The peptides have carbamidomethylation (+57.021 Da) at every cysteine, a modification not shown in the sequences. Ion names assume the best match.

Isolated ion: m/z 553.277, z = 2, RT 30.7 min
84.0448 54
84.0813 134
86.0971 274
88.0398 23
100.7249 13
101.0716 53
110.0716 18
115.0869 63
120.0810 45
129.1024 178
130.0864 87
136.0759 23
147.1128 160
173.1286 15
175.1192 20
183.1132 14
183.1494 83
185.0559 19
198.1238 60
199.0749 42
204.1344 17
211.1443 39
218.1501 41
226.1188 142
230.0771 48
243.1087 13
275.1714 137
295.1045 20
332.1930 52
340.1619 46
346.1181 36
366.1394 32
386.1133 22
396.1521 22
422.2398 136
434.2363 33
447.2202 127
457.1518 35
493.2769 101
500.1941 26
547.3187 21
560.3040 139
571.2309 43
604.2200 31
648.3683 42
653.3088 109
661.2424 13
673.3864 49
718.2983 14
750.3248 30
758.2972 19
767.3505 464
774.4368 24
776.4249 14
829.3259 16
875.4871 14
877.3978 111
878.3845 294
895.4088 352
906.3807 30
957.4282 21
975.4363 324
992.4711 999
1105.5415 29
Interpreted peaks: 992.4711: y9; 767.3505: y7; 895.4088: y8; 975.4363: y9-NH3; 878.3845: y8-NH3; 86.0971: L/I immonium; 129.1024: y1-H2O; 147.1128: y1; 226.1188: PQ internal; 275.1714: y3; 422.2398: y4; 84.0813: K-NH3 immonium; 653.3088: y6; 493.2769: y5; 130.0864: y1-NH3; 183.1494: a2; 198.1238: PQ-CO internal; 84.0448: Q-NH3 immonium; 101.0716: Q immonium; 340.1619: PQN internal; 120.0810: F immonium; 571.2309: PQNCA internal; 218.1501: y2; 211.1443: b2; 346.1181: NCA internal; 750.3248: y7-NH3; 1105.5415: prec; 500.1941: PQNC internal; 718.2983: PQNCAF internal; 243.1087: QN internal
Shortlist: {"LPQNCAFGAK": "99%"}
Mods: only the fixed ones | Molecular formula: C48H76N14O14S | Monoisotopic mass: 1104.5386 Da | Share of listed intensity explained: 79% | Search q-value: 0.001 | Precursor neutral mass: 1104.539 Da | Order taken from the database: none

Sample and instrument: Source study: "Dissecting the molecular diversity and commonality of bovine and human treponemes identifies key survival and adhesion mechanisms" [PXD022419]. The sample: organism: Treponema phagedenis; material: cell pellet. Proteolytic enzyme: trypsin. MS used: Q Exactive.